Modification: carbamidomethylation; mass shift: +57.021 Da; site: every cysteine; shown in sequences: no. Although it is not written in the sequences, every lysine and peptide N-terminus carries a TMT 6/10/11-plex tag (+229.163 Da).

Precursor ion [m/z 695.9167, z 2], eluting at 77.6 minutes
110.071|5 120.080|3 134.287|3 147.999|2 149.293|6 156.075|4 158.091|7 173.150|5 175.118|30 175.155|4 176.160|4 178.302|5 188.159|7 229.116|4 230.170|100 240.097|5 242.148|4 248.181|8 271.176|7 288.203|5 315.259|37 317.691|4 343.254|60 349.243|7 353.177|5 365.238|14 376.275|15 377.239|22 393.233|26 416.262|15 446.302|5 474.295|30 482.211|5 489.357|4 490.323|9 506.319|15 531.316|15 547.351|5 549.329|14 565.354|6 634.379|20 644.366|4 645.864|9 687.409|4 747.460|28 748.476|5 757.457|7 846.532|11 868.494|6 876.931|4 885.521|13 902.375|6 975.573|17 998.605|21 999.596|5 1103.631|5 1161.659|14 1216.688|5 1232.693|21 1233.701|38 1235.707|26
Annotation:
  175.118 y1 +R
  288.203 y2 +L
  416.262 y3 +Q
  757.457 y6 +LVE
  885.521 y7 +Q
  998.605 y8 +I
  393.233 b1 +Y
  506.319 b2 +I
  634.379 b3 +Q
  747.460 b4 +L
  846.532 b5 +V
  975.573 b6 +E
  1103.631 b7 +Q
  158.091 y1-17
  271.176 y2-17
  868.494 y7-17
  365.238 a1
  687.409 precursor-17^2
  230.170 tag ion
Sequences that fit:
1. YIQLVEQLR - 99%
Mods: only the fixed ones
Calculated monoisotopic mass: 1389.8183 Da
Explained intensity: 44%
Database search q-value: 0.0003
Observed mass: 1389.819 Da
Cleavage: one end was not made by the enzyme

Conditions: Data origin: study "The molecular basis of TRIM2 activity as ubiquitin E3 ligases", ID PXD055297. Organisms in this study: Homo sapiens and Mus musculus. The proteins underwent trypsin digestion. The experiment used HCD for fragmentation.